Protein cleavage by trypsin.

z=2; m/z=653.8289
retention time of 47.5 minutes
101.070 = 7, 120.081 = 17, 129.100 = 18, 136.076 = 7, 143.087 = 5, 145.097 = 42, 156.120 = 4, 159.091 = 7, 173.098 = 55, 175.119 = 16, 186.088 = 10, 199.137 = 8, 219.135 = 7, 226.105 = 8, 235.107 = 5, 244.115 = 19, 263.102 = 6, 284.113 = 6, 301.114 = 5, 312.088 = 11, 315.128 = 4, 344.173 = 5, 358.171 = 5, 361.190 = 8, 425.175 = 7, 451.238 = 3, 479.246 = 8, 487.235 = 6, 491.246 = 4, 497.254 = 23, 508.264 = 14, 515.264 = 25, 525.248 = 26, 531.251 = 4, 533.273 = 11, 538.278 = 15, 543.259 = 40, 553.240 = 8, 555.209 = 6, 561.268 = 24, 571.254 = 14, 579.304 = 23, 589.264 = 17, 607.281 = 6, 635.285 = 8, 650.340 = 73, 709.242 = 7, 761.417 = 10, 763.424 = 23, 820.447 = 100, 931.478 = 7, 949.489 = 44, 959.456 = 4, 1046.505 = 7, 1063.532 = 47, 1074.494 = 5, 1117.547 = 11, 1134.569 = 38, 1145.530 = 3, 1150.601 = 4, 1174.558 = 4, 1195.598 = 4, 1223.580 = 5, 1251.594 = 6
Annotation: y1 (175.119); y3 (508.264); y4 (579.304); y5 (650.340); y6 (763.424); y7 (820.447); y8 (949.489); y9 (1063.532); y10 (1134.569); b4 (358.171); y2-NH3 (344.173); y8-H2O (931.478); y9-NH3 (1046.505); y10-NH3 (1117.547); a2 (145.097); AN internal (186.088); NEG internal (301.114); ANE internal (315.128); imm(F) (120.081); imm(W) (159.091)
First choice: TAANEGIAAFWR, probability 0.99
Modified residues: none
Formula: C59H87N17O17
Calculated mass: 1305.6466 Da
Error: -2.6 ppm
Share of listed intensity explained: 51%
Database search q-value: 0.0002
Observed mass: 1305.643 Da
Residues whose order the peaks leave open: T1-A2, F10-W11